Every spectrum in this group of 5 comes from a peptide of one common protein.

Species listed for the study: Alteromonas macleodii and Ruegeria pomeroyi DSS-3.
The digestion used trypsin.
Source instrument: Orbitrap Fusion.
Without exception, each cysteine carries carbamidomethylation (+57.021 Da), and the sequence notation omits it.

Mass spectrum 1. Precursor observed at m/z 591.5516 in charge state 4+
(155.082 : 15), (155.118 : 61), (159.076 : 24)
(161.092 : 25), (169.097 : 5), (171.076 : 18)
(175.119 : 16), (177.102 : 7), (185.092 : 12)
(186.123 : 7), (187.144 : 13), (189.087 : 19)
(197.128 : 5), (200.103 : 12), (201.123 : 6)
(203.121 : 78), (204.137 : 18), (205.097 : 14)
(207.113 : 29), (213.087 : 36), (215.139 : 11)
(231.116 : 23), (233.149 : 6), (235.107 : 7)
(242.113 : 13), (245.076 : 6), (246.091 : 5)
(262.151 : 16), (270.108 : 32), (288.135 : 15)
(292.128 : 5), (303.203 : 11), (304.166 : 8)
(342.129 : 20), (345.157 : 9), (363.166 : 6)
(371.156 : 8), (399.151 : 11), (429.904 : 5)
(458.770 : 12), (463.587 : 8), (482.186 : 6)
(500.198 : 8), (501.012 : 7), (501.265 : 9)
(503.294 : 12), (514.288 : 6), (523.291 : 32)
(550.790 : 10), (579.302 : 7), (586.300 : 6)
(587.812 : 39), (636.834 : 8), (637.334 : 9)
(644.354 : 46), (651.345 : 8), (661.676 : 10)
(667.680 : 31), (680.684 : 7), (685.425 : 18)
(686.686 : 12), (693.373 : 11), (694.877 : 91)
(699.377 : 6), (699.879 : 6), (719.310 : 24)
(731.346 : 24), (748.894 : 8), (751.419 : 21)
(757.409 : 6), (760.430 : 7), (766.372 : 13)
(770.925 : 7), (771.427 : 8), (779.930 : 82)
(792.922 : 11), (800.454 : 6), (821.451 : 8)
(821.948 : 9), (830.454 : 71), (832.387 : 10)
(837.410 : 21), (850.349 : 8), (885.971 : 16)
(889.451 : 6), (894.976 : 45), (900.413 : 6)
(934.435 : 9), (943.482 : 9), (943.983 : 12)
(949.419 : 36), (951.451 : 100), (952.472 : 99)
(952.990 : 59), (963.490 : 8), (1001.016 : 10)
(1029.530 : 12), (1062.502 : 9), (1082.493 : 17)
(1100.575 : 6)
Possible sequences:
1) ASFGPDETGLTLEERKELQSR - 0.99
Annotation: 155.082 [GP internal] | 159.076 [b2] | 175.119 [y1] | 177.102 [FG-CO internal] | 185.092 [PD-CO internal] | 187.144 [LT-CO internal] | 197.128 [LT-H2O internal] | 205.097 [FG internal] | 207.113 [SF-CO internal] | 213.087 [PD internal] | 215.139 [LT internal] | 235.107 [SF internal] | 245.076 [DE internal] | 262.151 [y2] | 270.108 [GPD internal] | 288.135 [b3-H2O] | 292.128 [SFG internal] | 342.129 [PDE internal] | 345.157 [b4-H2O] | 363.166 [b4] | 399.151 [GPDE internal] | 429.904 [y10³⁺] | 458.770 [y7²⁺] | 463.587 [y11³⁺] | 500.198 [PDETG internal] | 503.294 [y4] | 514.288 [y8-H2O²⁺] | 523.291 [y8²⁺] | 579.302 [y9-NH3²⁺] | 587.812 [y9²⁺] | 644.354 [y10²⁺] | 667.680 [y17³⁺] | 686.686 [y18³⁺] | 694.877 [y11²⁺] | 751.419 [y12²⁺] | 760.430 [y6] | 770.925 [y13-H2O²⁺] | 771.427 [y13-H2O²⁺ iso1] | 779.930 [y13²⁺] | 821.451 [y14-H2O²⁺] | 821.948 [y14-NH3²⁺] | 830.454 [y14²⁺] | 885.971 [y15-H2O²⁺] | 894.976 [y15²⁺] | 943.482 [y16-H2O²⁺] | 943.983 [y16-NH3²⁺] | 1001.016 [y17²⁺] | 1029.530 [y18²⁺]
Probable co-eluting peptide: VMNADRFDLT, charge 2, m/z 591.28; its peaks: 231.116 [b2] | 233.149 [y2] | 651.345 [y5] | 766.372 [y6] | 837.410 [y7] | 949.419 [b8] | 951.451 [y8] | 1062.502 [b9] | 1082.493 [y9]

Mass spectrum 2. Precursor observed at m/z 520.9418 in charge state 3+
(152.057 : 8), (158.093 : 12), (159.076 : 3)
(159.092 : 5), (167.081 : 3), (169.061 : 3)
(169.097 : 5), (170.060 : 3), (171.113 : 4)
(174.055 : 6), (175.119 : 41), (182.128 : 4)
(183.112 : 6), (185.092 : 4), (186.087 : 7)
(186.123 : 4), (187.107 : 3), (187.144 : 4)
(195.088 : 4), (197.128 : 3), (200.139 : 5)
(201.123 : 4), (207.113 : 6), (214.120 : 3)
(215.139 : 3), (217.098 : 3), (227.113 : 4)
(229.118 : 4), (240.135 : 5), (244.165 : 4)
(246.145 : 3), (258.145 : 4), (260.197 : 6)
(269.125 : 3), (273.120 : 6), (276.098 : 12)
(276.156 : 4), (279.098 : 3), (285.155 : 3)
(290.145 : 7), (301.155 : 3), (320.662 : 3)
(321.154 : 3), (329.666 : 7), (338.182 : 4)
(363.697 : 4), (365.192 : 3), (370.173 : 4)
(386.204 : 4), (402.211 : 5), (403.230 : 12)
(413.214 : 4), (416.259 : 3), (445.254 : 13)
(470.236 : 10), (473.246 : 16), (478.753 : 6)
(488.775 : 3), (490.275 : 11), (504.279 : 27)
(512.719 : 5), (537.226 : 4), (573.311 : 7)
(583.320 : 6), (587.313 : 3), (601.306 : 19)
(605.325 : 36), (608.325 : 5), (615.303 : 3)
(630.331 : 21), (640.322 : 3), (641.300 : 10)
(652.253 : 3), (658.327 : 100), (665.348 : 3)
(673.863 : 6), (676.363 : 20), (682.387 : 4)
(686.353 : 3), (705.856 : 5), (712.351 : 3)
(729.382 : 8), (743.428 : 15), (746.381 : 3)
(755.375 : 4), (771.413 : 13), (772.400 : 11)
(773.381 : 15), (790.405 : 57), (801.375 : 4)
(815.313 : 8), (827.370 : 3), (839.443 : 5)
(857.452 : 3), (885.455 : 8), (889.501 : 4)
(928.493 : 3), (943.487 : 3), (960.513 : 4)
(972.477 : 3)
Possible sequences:
1) SRASAQGINATTLDR - 0.99
Annotation: 158.093 [b3²⁺] | 159.076 [AS internal] | 171.113 [GI internal] | 175.119 [y1] | 186.087 [QG internal] | 187.144 [TL-CO internal] | 197.128 [TL-H2O internal] | 201.123 [LD-CO internal] | 215.139 [TL internal] | 227.113 [b2-NH3] | 229.118 [LD internal] | 273.120 [y2-NH3] | 285.155 [GIN internal] | 290.145 [y2] | 301.155 [b6²⁺] | 320.662 [b7-H2O²⁺] | 321.154 [b7-NH3²⁺] | 329.666 [b7²⁺] | 402.211 [b4] | 403.230 [y3] | 413.214 [QGIN internal] | 445.254 [a5] | 470.236 [b10-NH3²⁺] | 473.246 [b5] | 478.753 [b10²⁺] | 504.279 [y4] | 573.311 [a6] | 587.313 [y5-H2O] | 601.306 [b6] | 605.325 [y5] | 630.331 [a7] | 640.322 [b7-H2O] | 641.300 [b7-NH3] | 658.327 [b7] | 676.363 [y6] | 771.413 [b8] | 772.400 [y7-H2O] | 773.381 [y7-NH3] | 790.405 [y7] | 885.455 [b9] | 943.487 [y9-NH3] | 960.513 [y9]

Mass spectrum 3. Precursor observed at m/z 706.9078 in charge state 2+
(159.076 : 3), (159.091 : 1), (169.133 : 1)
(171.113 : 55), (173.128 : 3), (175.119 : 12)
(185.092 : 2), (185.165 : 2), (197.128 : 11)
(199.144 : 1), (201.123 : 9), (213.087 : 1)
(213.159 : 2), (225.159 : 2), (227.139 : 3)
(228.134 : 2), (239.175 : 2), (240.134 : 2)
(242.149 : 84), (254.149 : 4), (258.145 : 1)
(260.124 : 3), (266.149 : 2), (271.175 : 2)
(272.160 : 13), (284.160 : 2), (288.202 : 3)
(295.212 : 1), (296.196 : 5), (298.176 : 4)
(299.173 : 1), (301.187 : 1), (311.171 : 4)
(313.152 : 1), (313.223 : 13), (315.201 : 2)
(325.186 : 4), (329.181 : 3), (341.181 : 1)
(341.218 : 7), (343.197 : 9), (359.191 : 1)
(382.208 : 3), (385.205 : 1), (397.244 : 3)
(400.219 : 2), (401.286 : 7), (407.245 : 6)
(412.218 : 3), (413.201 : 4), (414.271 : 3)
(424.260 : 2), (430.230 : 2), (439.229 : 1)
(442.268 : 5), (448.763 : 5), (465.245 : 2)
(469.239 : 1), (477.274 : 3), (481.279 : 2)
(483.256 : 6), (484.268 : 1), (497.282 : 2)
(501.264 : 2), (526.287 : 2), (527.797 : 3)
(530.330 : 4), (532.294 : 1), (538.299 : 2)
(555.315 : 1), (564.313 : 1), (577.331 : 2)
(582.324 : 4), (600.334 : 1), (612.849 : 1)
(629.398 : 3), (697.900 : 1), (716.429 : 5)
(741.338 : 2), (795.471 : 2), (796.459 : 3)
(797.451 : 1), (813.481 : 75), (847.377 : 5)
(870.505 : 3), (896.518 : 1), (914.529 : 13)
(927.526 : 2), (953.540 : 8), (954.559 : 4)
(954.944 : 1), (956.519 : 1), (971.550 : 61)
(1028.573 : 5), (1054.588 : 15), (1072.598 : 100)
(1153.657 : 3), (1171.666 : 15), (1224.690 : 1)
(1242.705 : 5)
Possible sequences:
1) GLAVTGTPSVELLR - 0.99
Annotation: 159.076 [TG internal] | 171.113 [b2] | 173.128 [VT-CO internal] | 175.119 [y1] | 185.092 [PS internal] | 201.123 [VT internal] | 240.134 [VTG-H2O internal] | 242.149 [b3] | 254.149 [AVT-H2O internal] | 258.145 [VTG internal] | 260.124 [TGT internal] | 266.149 [PSV-H2O internal] | 271.175 [y2-NH3] | 272.160 [AVT internal] | 284.160 [PSV internal] | 288.202 [y2] | 313.223 [a4] | 329.181 [AVTG internal] | 341.218 [b4] | 359.191 [VTGT internal] | 385.205 [TPSV internal] | 401.286 [y3] | 407.245 [y7²⁺] | 413.201 [PSVE internal] | 414.271 [a5] | 442.268 [b5] | 448.763 [y8-H2O²⁺] | 477.274 [y9-H2O²⁺] | 481.279 [b6-H2O] | 526.287 [PSVEL internal] | 527.797 [y10-H2O²⁺] | 530.330 [y4] | 577.331 [y11-H2O²⁺] | 582.324 [b7-H2O] | 600.334 [b7] | 612.849 [y12-H2O²⁺] | 629.398 [y5] | 697.900 [p-H2O²⁺] | 716.429 [y6] | 795.471 [y7-H2O] | 796.459 [y7-NH3] | 813.481 [y7] | 896.518 [y8-H2O] | 914.529 [y8] | 953.540 [y9-H2O] | 971.550 [y9] | 1054.588 [y10-H2O] | 1072.598 [y10] | 1153.657 [y11-H2O] | 1171.666 [y11] | 1224.690 [y12-H2O] | 1242.705 [y12]

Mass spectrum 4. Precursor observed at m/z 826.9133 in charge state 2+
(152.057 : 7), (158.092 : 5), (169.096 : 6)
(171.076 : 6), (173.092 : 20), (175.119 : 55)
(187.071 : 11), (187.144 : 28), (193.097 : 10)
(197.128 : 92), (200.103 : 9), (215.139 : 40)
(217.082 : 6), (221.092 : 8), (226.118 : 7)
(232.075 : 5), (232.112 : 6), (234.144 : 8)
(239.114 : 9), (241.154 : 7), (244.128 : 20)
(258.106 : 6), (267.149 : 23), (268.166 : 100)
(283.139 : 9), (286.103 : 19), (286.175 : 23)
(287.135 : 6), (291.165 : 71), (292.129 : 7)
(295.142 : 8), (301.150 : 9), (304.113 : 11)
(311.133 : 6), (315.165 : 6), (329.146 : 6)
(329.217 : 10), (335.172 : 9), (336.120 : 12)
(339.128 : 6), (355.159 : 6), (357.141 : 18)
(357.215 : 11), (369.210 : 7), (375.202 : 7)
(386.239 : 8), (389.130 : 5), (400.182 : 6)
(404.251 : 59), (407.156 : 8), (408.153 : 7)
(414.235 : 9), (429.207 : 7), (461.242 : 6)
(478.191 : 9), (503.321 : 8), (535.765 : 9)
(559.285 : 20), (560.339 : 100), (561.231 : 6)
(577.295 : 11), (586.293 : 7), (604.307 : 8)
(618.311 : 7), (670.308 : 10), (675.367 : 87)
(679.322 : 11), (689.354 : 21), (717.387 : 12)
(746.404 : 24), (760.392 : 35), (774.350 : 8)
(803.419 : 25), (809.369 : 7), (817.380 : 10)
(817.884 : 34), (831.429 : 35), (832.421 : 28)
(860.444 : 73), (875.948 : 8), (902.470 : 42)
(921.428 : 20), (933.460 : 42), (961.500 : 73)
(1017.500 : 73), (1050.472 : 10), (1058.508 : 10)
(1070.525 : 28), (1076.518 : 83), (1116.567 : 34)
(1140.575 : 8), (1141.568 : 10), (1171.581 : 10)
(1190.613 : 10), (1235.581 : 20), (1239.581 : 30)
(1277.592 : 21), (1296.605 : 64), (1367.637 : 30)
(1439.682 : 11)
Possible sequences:
1) LTAAGYDTGGADGVIGSK - 0.99
Annotation: 173.092 [TA internal] | 187.144 [a2] | 193.097 [GY-CO internal] | 197.128 [b2-H2O] | 200.103 [AAG internal] | 215.139 [b2] | 217.082 [DT internal] | 221.092 [GY internal] | 226.118 [TAA-H2O internal] | 234.144 [y2] | 244.128 [TAA internal] | 268.166 [b3-H2O] | 286.175 [b3] | 287.135 [TGGA internal] | 291.165 [y3] | 292.129 [AGY internal] | 301.150 [TAAG internal] | 329.217 [a4] | 336.120 [GYD internal] | 357.215 [b4] | 386.239 [y4-H2O] | 404.251 [y4] | 407.156 [AGYD internal] | 414.235 [b5] | 503.321 [y5] | 559.285 [b6-H2O] | 560.339 [y6] | 577.295 [b6] | 675.367 [y7] | 746.404 [y8] | 803.419 [y9] | 860.444 [y10] | 961.500 [y11] | 1058.508 [y12-H2O] | 1076.518 [y12] | 1239.581 [y13] | 1296.605 [y14] | 1367.637 [y15]
Probable co-eluting peptide: ADSTCVDAAAATAAAER, charge 2, m/z 825.88; its peaks: 175.119 [y1] | 187.071 [b2] | 689.354 [y7] | 760.392 [y8] | 831.429 [y9] | 902.470 [y10] | 1017.500 [y11] | 1116.567 [y12]

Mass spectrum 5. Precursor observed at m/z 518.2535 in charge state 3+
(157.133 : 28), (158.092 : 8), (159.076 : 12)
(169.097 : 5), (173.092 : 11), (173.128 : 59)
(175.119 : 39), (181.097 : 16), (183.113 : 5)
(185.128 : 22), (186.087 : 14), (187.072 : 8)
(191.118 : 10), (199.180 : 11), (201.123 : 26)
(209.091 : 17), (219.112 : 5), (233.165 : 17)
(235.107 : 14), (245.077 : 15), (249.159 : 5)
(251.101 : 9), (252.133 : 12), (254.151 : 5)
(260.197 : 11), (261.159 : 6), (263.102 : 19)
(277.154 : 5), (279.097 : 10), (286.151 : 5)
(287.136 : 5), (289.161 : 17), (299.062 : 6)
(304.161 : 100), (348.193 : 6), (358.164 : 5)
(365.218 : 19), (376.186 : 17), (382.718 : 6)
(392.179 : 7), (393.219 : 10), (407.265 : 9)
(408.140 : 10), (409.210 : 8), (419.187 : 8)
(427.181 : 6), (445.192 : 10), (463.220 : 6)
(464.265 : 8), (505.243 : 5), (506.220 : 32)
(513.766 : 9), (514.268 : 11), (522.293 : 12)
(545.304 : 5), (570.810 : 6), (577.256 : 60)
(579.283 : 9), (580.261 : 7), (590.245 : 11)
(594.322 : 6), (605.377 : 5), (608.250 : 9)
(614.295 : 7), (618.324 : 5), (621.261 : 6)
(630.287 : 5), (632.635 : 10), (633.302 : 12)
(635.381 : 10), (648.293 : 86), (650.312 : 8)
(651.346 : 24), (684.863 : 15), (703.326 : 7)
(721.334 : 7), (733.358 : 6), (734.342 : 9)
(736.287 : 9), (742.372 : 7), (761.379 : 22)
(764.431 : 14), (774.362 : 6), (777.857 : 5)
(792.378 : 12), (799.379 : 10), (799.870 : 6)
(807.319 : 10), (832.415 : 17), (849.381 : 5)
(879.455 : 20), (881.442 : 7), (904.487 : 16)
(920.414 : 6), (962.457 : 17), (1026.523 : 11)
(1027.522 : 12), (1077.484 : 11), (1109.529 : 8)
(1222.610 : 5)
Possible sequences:
1) SLEDYLAIAASDER - 0.99
Annotation: 157.133 [LA-CO internal] | 158.092 [y1-NH3] | 159.076 [AS internal] | 173.128 [a2] | 175.119 [y1] | 183.113 [b2-H2O] | 185.128 [LA internal] | 201.123 [b2] | 245.077 [ED internal] | 249.159 [YL-CO internal] | 251.101 [DY-CO internal] | 277.154 [YL internal] | 279.097 [DY internal] | 286.151 [y2-H2O] | 287.136 [y2-NH3] | 304.161 [y2] | 348.193 [YLA internal] | 392.179 [DYL internal] | 408.140 [EDY internal] | 419.187 [y3] | 427.181 [b4-H2O] | 445.192 [b4] | 463.220 [DYLA internal] | 506.220 [y4] | 577.256 [y5] | 580.261 [a5] | 590.245 [b5-H2O] | 608.250 [b5] | 630.287 [y6-H2O] | 648.293 [y6] | 703.326 [b6-H2O] | 721.334 [b6] | 733.358 [y13²⁺] | 761.379 [y7] | 774.362 [b7-H2O] | 792.378 [b7] | 832.415 [y8]

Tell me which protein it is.
Peptidoglycan-binding protein, putative (SPO3617, Q5LME6, Ruegeria pomeroyi).

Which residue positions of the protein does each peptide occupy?
SRASAQGINATTLDR (55-69), SLEDYLAIAASDER (93-106), ASFGPDETGLTLEERKELQSR (316-336), LTAAGYDTGGADGVIGSK (337-354), GLAVTGTPSVELLR (367-380).

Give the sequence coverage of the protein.
82 of the 385 residues, or 21%.